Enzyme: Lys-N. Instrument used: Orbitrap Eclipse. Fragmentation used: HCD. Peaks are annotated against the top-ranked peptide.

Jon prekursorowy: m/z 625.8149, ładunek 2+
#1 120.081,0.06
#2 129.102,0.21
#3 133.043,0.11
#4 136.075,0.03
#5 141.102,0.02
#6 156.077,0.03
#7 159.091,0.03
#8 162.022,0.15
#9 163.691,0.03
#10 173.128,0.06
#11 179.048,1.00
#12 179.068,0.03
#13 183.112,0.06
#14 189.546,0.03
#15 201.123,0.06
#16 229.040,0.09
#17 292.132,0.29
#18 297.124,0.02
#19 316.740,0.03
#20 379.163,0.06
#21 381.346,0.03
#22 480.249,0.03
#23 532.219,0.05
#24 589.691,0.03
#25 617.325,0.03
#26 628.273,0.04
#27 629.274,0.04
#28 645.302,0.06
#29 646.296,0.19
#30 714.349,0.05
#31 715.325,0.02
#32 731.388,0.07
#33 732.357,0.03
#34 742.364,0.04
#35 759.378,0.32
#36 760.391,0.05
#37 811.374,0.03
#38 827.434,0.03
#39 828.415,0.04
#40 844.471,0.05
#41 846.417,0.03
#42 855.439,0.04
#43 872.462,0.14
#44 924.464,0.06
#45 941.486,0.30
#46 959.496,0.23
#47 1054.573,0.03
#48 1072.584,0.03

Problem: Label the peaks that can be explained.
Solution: 179.048 is y1 +C(cam), 292.132 is y2 +I, 379.163 is y3 +S, 646.296 is b6, 759.378 is b7 +L, 872.462 is b8 +L, 959.496 is b9 +S, 480.249 is b9^2, 1072.584 is b10 +I, 629.274 is b6-NH3, 742.364 is b7-NH3, 855.439 is b8-NH3, 941.486 is b9-H2O, 1054.573 is b10-H2O, 731.388 is a7, 844.471 is a8, 173.128 is LS-CO internal, 183.112 is LS-H2O internal, 201.123 is LS internal, 133.043 is C(cam) immonium

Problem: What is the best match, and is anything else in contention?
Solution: KVC(cam)GSNLLSIC(cam) (99%)